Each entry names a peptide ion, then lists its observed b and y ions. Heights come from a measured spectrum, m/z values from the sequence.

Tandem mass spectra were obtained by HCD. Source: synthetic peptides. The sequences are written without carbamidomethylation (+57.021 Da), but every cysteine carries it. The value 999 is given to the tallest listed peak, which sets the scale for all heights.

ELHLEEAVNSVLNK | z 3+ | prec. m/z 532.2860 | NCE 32
147.1128: 150 (y1) | 243.1339: 220 (b2) | 261.1557: 370 (y2) | 311.6634: 20 (b5(2+)) |
337.6952: 30 (y6(2+)) | 374.2398: 490 (y3) | 376.1847: 50 (b6(2+)) | 380.1928: 280 (b3) |
387.2294: 20 (y7(2+)) | 411.7032: 60 (b7(2+)) | 461.2375: 20 (b8(2+)) | 473.3082: 210 (y4) |
493.2769: 170 (b4) | 560.3402: 440 (y5) | 561.7749: 20 (b10(2+)) | 622.3195: 210 (b5) |
674.3832: 969 (y6) | 751.3621: 480 (b6) | 773.4516: 110 (y7) | 822.3992: 999 (b7) |
844.4887: 20 (y8) | 921.4677: 140 (b8) | 1035.5105: 10 (b9) | 1122.5426: 10 (b10)

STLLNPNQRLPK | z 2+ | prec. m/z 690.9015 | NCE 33
147.1128: 40 (y1) | 189.0870: 130 (b2) | 244.1656: 190 (y2) | 302.1711: 330 (b3) |
357.2496: 20 (y3) | 415.2551: 100 (b4) | 426.7561: 150 (y7(2+)) | 483.7776: 130 (y8(2+)) |
513.3508: 40 (y4) | 529.2980: 30 (b5) | 540.3196: 90 (y9(2+)) | 596.8617: 80 (y10(2+)) |
626.3508: 10 (b6) | 641.4093: 40 (y5) | 647.3855: 20 (y11(2+)) | 755.4523: 50 (y6) |
852.5050: 999 (y7) | 966.5479: 519 (y8) | 1024.5535: 50 (b9) | 1079.6320: 180 (y9) |
1137.6375: 100 (b10) | 1192.7161: 40 (y10)

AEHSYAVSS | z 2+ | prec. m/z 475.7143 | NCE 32
106.0499: 539 (y1) | 193.0819: 889 (y2) | 330.1428: 20 (b6(2+)) | 338.1459: 250 (b3) |
423.1931: 50 (b8(2+)) | 425.1779: 220 (b4) | 588.2413: 330 (b5) | 613.2828: 40 (y6) |
659.2784: 999 (b6) | 758.3468: 320 (b7) | 845.3788: 30 (b8)

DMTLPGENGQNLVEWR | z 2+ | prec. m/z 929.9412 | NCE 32
175.1190: 90 (y1) | 247.0747: 270 (b2) | 348.1224: 380 (b3) | 361.1983: 230 (y2) |
490.2408: 140 (y3) | 589.3093: 110 (y4) | 699.8417: 480 (y12(2+)) | 702.3933: 60 (y5) |
756.3837: 40 (y13(2+)) | 816.4363: 90 (y6) | 944.4948: 30 (y7) | 1001.5163: 100 (y8) |
1115.5592: 140 (y9) | 1244.6018: 40 (y10) | 1301.6233: 140 (y11) | 1398.6760: 999 (y12) |
1511.7601: 30 (y13) | 1612.8077: 10 (y14)

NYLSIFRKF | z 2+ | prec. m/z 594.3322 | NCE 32
166.0863: 10 (y1) | 278.1135: 420 (b2) | 294.1812: 30 (y2) | 355.7210: 20 (y5(2+)) |
391.1976: 250 (b3) | 399.2371: 50 (y6(2+)) | 450.2823: 60 (y3) | 455.7791: 100 (y7(2+)) |
478.2296: 20 (b4) | 537.3107: 60 (y8(2+)) | 597.3508: 230 (y4) | 710.4348: 200 (y5) |
797.4669: 999 (y6) | 894.4832: 20 (b7) | 910.5509: 699 (y7) | 1073.6143: 20 (y8)

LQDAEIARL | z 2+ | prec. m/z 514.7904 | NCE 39
132.1019: 280 (y1) | 242.1499: 170 (b2) | 288.2030: 60 (y2) | 357.1768: 80 (b3) |
359.2401: 270 (y3) | 449.2431: 110 (b8(2+)) | 472.3242: 290 (y4) | 601.3668: 210 (y5) |
672.4039: 539 (y6) | 787.4308: 999 (y7) | 897.4789: 50 (b8) | 915.4894: 160 (y8)

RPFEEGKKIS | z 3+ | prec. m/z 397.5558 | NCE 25
106.0499: 529 (y1) | 254.1611: 480 (b2) | 266.6763: 999 (y5(2+)) | 331.1976: 490 (y6(2+)) |
347.2289: 120 (y3) | 395.7189: 120 (y7(2+)) | 401.2296: 609 (b3) | 469.2531: 270 (y8(2+)) |
486.7667: 689 (b8(2+)) | 530.2722: 899 (b4) | 532.3453: 350 (y5) | 543.3087: 959 (b9(2+)) |
659.3148: 480 (b5) | 661.3879: 180 (y6) | 716.3362: 100 (b6) | 844.4312: 210 (b7)

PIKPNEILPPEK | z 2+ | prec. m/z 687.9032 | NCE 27
147.1128: 80 (y1) | 211.1441: 230 (b2) | 339.2391: 190 (b3) | 373.2082: 70 (y3) |
470.2609: 649 (y4) | 518.7873: 60 (y9(2+)) | 582.8348: 729 (y10(2+)) | 583.3450: 200 (y5) |
639.3768: 60 (y11(2+)) | 679.3774: 100 (b6) | 696.4291: 20 (y6) | 792.4614: 60 (b7) |
905.5455: 300 (b8) | 939.5146: 20 (y8) | 1002.5983: 10 (b9) | 1036.5674: 999 (y9) |
1164.6624: 160 (y10) | 1228.6936: 40 (b11)

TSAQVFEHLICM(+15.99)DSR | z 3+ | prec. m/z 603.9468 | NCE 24
189.0870: 270 (b2) | 260.1241: 20 (b3) | 262.1510: 140 (y2) | 342.6256: 20 (y5(2+)) |
388.1827: 90 (b4) | 450.7141: 30 (b8(2+)) | 487.2511: 50 (b5) | 507.2562: 20 (b9(2+)) |
524.2391: 70 (y8(2+)) | 563.7982: 10 (b10(2+)) | 588.7604: 50 (y9(2+)) | 662.2947: 440 (y10(2+)) |
684.2440: 150 (y5) | 711.8289: 579 (y11(2+)) | 775.8582: 460 (y12(2+)) | 797.3281: 80 (y6) |
811.3767: 999 (y13(2+)) | 854.8927: 240 (y14(2+)) | 900.4210: 20 (b8) | 910.4121: 50 (y7) |
1013.5051: 30 (b9)